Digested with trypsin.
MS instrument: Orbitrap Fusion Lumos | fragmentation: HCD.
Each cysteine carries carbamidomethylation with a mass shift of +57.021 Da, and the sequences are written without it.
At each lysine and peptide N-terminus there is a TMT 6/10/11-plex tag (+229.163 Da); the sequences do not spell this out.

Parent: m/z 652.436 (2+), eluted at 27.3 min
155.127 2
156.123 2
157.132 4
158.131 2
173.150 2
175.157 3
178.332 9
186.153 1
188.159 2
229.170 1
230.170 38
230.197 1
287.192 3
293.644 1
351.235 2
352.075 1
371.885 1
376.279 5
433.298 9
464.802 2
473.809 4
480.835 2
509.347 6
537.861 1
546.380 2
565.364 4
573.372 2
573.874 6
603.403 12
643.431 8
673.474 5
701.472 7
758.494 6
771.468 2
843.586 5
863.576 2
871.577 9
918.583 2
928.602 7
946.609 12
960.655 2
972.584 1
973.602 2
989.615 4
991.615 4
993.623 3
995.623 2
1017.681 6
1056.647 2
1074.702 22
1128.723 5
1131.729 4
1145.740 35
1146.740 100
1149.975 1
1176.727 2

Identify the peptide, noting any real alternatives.
GGKGLGK
Posterior probability: 99%
Other contenders: nothing close

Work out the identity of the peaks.
tag ion at 230.170 | y4 at 603.403 | b5 at 871.577 | y2 at 433.298 | parent-H2O^2+ at 643.431 | b3 at 701.472 | b6 at 928.602 | y6^2+ at 509.347 | y6 at 1017.681 | b4 at 758.494 | a3 at 673.474 | y1 at 376.279 | a5 at 843.586 | b1 at 287.192 | y3 at 546.380 | b6^2+ at 464.802 | y5 at 960.655 | y5^2+ at 480.835

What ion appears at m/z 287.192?
Assignment for m/z 287.192: b1, i.e. the first residue (G), charge 1+.

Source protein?
Histone H4 (H4C1, P62805), residues 7 to 13.